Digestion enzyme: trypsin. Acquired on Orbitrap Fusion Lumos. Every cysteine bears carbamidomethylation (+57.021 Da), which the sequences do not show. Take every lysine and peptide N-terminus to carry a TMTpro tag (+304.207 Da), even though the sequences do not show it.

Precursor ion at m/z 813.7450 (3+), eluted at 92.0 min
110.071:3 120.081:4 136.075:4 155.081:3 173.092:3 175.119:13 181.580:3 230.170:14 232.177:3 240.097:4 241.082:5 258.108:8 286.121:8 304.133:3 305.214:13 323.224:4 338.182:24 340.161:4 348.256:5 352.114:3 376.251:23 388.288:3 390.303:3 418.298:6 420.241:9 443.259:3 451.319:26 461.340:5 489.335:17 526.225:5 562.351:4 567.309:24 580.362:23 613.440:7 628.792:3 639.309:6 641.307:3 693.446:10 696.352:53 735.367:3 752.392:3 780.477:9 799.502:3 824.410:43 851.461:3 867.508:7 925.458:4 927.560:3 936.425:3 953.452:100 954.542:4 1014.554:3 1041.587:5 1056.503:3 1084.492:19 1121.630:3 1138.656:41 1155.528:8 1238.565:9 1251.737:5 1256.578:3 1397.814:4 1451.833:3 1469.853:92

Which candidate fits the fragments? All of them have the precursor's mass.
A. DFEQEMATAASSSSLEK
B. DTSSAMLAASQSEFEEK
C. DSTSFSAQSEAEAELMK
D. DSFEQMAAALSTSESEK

Option A. Tally of matched b and y ions: 14 for A, 3 for B, 2 for C and 3 for D.

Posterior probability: 0.99
Matched peaks: Imm-F 120.081; int AT-H2O 155.081; int AT 173.092; int EQ-H2O 240.097; int EQ 258.108; int MAT-H2O 286.121; int MAT 304.133; cleaved tag 305.214; b1 420.241; y1 451.319; y2-H2O 562.351; b2 567.309; y2 580.362; y3 693.446; b3 696.352; y4 780.477; b4 824.410; y5 867.508; a5 925.458; b5-NH3 936.425; b5 953.452; y6 954.542; a6 1056.503; b6 1084.492; b7 1155.528; b8-H2O 1238.565; b8 1256.578